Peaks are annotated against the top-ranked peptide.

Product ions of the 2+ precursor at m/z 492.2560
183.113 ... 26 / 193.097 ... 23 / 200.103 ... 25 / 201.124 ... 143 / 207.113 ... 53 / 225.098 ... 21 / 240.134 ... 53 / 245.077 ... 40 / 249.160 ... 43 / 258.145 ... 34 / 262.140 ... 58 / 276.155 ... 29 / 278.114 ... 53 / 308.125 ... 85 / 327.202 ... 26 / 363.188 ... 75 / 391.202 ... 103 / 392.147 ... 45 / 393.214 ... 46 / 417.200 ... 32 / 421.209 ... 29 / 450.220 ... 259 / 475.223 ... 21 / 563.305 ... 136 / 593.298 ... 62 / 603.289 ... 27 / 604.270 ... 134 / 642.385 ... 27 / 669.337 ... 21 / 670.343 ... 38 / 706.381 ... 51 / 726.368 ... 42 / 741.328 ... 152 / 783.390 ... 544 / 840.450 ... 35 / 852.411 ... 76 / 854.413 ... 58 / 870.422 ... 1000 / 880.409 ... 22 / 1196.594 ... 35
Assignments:
| m/z | ion |
|---|---|
| 262.140 | y2 |
| 363.188 | y3 |
| 450.220 | y4 |
| 563.305 | y5 |
| 726.368 | y6 |
| 783.390 | y7 |
| 870.422 | y8 |
| 201.124 | b2 |
| 258.145 | b3 |
| 421.209 | b4 |
| 852.411 | y8-18 |
| 183.113 | b2-18 |
| 240.134 | b3-18 |
| 393.214 | a4 |
| 308.125 | int(SGY) |
| 417.200 | int(ISTD) |
Candidates, best first:
1) ISGYISTDK (prob. 99%)
Modified residues: none | Chemical formula: C43H70N10O16 | Monoisotopic mass: 982.4971 Da | Bond coverage: 7 of 8 | Protein match: SED5-binding protein 3 (SFB3, P38810) | Protein positions: 396-404 | Organism: Saccharomyces cerevisiae | Neutral mass: 982.497 Da | Residues the ladder does not order: D8-K9

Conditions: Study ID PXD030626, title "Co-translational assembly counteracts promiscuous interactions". The sample derives from Saccharomyces cerevisiae. Cleavage enzyme: trypsin. Acquired on Orbitrap Fusion Lumos. Processing: isotope clusters collapsed and converted to charge 1; other peaks left as measured.